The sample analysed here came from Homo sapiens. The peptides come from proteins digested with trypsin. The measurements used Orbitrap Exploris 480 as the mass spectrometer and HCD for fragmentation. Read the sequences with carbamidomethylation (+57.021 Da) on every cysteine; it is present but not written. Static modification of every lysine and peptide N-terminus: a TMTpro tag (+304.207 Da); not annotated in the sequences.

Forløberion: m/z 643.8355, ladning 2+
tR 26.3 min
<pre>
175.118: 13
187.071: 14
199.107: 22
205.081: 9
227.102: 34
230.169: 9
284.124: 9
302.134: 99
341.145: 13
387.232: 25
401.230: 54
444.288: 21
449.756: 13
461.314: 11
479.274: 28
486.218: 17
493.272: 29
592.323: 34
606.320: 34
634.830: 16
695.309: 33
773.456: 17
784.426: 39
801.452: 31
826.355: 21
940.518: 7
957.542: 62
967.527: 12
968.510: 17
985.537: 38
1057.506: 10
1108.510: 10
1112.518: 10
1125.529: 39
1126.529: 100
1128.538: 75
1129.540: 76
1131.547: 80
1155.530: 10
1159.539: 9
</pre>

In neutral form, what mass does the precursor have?
The calculation (m/z − 1.00728) × 2 returns 1285.656 Da.

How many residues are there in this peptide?
Number of residues: 10.

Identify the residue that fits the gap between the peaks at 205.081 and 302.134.
Gap of 97.053 observed, consistent with residue mass 97.053 for proline (P).

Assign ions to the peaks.
y2 +EG	205.08
y3 +P	302.13
y5 +PS	486.22
y9	826.36
b1 +R	461.31
b5	801.45
b5(2+)	401.23
b6(2+) +P	449.76
b7 +S	985.54
b7(2+)	493.27
b9(2+) +PE	606.32
y2-18	187.07
y3-18	284.12
b5-17	784.43
b7-18	967.53
b7-17	968.51
a5	773.46
a7	957.54
prec-18(2+)	634.83
PGGE internal	341.15

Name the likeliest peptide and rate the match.
#1 RPGGEPSPEG [0.99]